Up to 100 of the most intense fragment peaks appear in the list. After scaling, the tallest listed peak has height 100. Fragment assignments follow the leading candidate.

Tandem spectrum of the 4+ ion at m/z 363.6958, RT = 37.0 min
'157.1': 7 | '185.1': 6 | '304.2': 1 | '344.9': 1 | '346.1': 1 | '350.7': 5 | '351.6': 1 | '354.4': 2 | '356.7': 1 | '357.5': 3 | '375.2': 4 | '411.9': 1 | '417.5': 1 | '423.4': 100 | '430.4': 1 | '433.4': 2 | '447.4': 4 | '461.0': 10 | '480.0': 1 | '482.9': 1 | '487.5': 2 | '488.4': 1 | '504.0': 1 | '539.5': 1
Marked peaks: 185.1 b2, 375.2 y3, 423.4 y11(3+), 447.4 b8(2+), 461.0 y12(3+)
Sequence: ALAEQHKDIAAER
Posterior probability: 98%
Formula: C61H102N20O21
Theoretical neutral mass: 1450.7528 Da
Intensity explained: 77%
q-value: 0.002
Source protein: Peptide chain release factor 1 (prfA, Q180Y2)
Location: 280-292
Organism: Clostridioides difficile
Measured neutral mass: 1450.754 Da

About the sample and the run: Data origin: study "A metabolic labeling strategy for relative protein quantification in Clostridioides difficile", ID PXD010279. Sampled organism(s): Clostridioides difficile 630. The sample: strain: 630Δerm; material: cells; extract: cytosolic protein fraction; medium: brain heart infusion (BHI) complex medium; time: late exponential phase; internal standard: 15N-labelled cells grown on 15N-CDCM. Digestion of the proteins employed trypsin. Instrument used: LTQ Orbitrap Velos. Fragmentation used: CID. Fragment tolerance: 0.5 m/z.